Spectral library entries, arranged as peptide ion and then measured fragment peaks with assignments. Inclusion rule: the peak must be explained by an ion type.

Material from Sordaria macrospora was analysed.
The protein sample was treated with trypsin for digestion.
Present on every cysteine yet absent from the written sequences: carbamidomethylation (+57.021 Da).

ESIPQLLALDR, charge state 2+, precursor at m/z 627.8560
```text
> 101.0709 0.01 = immonium Q
> 102.0554 0.02 = a1+
> 175.1190 0.14 = y1+
> 189.0874 0.02 = a2+
> 199.0712 0.16 = b2-H2O+
> 217.0817 0.13 = b2+
> 226.1186 0.26 = internal PQ
> 290.1459 0.03 = y2+
> 312.1554 0.09 = b3-H2O+
> 339.2020 0.10 = internal IPQ
> 403.2286 0.04 = y3+
> 405.7459 0.03 = y7-H2O++
> 452.2848 0.03 = internal IPQL
> 454.7628 0.09 = y8-NH3++
> 463.2773 0.46 = y8++
> 474.2675 0.15 = y4+
> 519.8204 0.01 = y9++
> 523.3226 0.01 = internal PQLLA
> 587.3518 0.23 = y5+
> 650.3474 0.01 = b6-H2O+
> 700.4351 0.38 = y6+
> 810.4766 0.01 = y7-H2O+
> 811.4709 0.04 = y7-NH3+
> 828.4940 0.13 = y7+
> 908.5231 0.01 = y8-NH3+
> 925.5479 1.00 = y8+
> 1038.6382 0.01 = y9+
```
Match confidence: 99%

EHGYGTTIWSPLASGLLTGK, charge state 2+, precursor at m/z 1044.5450
```text
> 147.1106 0.07 = y1+
> 159.0914 0.08 = immonium W
> 204.1346 0.18 = y2+
> 249.0990 0.39 = b2-H2O+
> 267.1092 0.67 = b2+
> 282.1799 0.04 = internal PLA
> 305.1818 0.42 = y3+
> 306.1201 0.15 = b3-H2O+
> 324.1302 0.42 = b3+
> 418.2661 0.29 = y4+
> 459.1997 0.10 = a4+
> 469.1825 0.13 = b4-H2O+
> 487.1927 0.14 = b4+
> 526.2056 0.12 = b5-H2O+
> 531.3495 0.06 = y5+
> 539.3187 0.05 = internal PLASGL
> 544.2210 0.12 = b5+
> 588.3736 0.21 = y6+
> 627.2484 0.10 = b6-H2O+
> 645.2651 0.13 = b6+
> 675.4034 0.40 = y7+
> 728.2967 0.17 = b7-H2O+
> 746.3080 0.11 = b7+
> 746.4379 0.21 = y8+
> 831.3939 0.13 = a8+
> 841.3798 0.33 = b8-H2O+
> 859.3916 0.34 = b8+
> 956.5781 0.95 = y10+
> 1036.0334 0.30 = precursor-NH3++
> 1114.4957 0.21 = b10-H2O+
> 1132.5057 0.22 = b10+
> 1212.6700 0.07 = y12-NH3+
> 1229.6904 1.00 = y12+
> 1342.7634 0.16 = y13+
> 1413.6591 0.07 = b13+
> 1443.8256 0.21 = y14+
> 1601.8735 0.12 = y16+
> 1821.9563 0.06 = y18+
```
Match confidence: 99%

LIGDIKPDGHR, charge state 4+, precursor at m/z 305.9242
```text
> 110.0712 0.01 = immonium H
> 143.1170 0.01 = internal IG-CO
> 145.0601 0.02 = internal GD-CO
> 156.5925 0.06 = y2++
> 171.1131 0.01 = internal IG
> 173.0560 0.02 = internal GD
> 175.1191 0.13 = y1+
> 185.1034 0.07 = y3++
> 199.1803 0.26 = a2+
> 227.1754 0.03 = b2+
> 242.1864 0.09 = internal IK
> 274.8231 0.01 = y7+++
> 286.1392 0.06 = internal IGD
> 291.1436 0.14 = y5++
> 312.1777 0.02 = y2+
> 369.1991 0.38 = y3+
> 411.7329 0.03 = y7++
> 484.2250 0.11 = y4+
> 497.7562 0.05 = y9++
> 563.2644 0.02 = y5-H2O+
> 581.2786 1.00 = y5+
> 709.3700 0.25 = y6+
```
Match confidence: 99%

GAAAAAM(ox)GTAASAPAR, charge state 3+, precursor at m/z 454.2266
```text
> 115.0869 0.17 = internal AA-CO
> 129.0661 0.57 = b2+
> 141.0664 0.09 = internal GT-H2O
> 143.0814 0.25 = internal AA
> 159.0768 0.09 = internal GT
> 169.0971 0.10 = internal AP
> 172.1078 0.14 = y3++
> 175.1191 0.25 = y1+
> 200.1031 0.47 = b3+
> 205.0644 0.08 = internal M(ox)G
> 214.1185 0.14 = internal AAA
> 219.0803 0.08 = internal AM(ox)
> 243.1456 0.09 = a4+
> 271.1400 0.17 = b4+
> 285.1583 0.05 = internal AAAA
> 290.1158 0.05 = internal AAM(ox)
> 326.1825 0.21 = y3-NH3+
> 342.1764 0.07 = b5+
> 343.2088 0.64 = y3+
> 361.1544 0.07 = internal AAAM(ox)
> 363.7006 0.04 = y8-H2O++
> 414.2466 0.30 = y4+
> 465.7270 0.10 = y10-H2O++
> 501.2800 1.00 = y5+
> 536.7625 0.06 = y12-H2O++
> 572.3202 0.75 = y6+
> 625.3377 0.07 = y7-H2O+
> 643.3566 0.62 = y7+
> 744.3927 0.10 = y8+
> 783.4100 0.30 = y9-H2O+
> 801.4200 0.42 = y9+
> 930.4413 0.05 = y10-H2O+
```
Match confidence: 99%